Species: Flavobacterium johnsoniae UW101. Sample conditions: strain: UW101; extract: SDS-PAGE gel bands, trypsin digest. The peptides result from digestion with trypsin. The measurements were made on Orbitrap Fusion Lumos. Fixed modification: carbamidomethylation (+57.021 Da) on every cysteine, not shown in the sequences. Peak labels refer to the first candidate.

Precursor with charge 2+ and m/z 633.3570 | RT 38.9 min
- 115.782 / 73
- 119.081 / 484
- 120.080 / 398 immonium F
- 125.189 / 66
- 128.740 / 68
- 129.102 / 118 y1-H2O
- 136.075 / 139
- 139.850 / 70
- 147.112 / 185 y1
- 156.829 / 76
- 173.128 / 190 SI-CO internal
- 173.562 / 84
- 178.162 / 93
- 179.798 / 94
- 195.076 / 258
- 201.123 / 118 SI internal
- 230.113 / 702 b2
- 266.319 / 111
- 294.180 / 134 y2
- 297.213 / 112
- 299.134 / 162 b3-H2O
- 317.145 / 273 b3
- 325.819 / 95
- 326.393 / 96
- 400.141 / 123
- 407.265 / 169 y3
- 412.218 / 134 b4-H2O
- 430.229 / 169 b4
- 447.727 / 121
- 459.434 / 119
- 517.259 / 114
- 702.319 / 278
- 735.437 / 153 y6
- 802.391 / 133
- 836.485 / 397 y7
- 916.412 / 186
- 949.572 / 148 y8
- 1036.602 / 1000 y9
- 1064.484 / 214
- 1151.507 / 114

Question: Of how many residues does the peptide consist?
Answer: Its length is 11 residues.

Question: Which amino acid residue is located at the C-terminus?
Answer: Lysine (K).

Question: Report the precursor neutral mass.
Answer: Subtract 1.00728 from the m/z and multiply the result by 2: 1264.699 Da.

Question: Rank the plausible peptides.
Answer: TQSITNTLIFK
ID confidence: firm, 99%

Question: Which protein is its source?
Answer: NAD-dependent epimerase/dehydratase (Fjoh_3195, A5FF08), residues 163 to 173.

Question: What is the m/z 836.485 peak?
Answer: The peak at m/z 836.485 comes from y7, that is, the last 7 residues (TNTLIFK), charge 1+.

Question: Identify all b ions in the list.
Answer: b2, b3 and b4.